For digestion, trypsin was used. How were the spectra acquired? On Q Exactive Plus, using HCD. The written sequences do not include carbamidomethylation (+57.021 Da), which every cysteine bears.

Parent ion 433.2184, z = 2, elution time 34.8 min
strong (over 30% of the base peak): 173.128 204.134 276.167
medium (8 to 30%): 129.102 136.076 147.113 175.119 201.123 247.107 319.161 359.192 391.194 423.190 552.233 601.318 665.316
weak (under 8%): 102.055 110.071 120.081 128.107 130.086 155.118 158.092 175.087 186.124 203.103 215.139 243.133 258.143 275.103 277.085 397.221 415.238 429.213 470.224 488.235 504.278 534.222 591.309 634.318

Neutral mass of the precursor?
First m/z − 1.00728, then × 2: 864.422 Da.

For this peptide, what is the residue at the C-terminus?
Lysine, written K.

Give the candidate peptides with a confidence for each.
1) SLLEM(+15.99)EK	good

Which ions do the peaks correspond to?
[(147.113, "y1"), (423.190, "y3"), (552.233, "y4"), (665.316, "y5"), (201.123, "b2"), (129.102, "y1-H2O"), (130.086, "y1-NH3"), (258.143, "y2-H2O"), (359.192, "y3-CH4SO"), (488.235, "y4-CH4SO"), (534.222, "y4-H2O"), (601.318, "y5-CH4SO"), (173.128, "a2"), (215.139, "LE-CO internal"), (243.133, "LE internal"), (277.085, "EM(+15.99) internal"), (102.055, "imm(E)")]

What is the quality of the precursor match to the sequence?
Computed m/z 433.2204, giving -4.6 ppm error.

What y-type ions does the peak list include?
y1, y3, y4 and y5.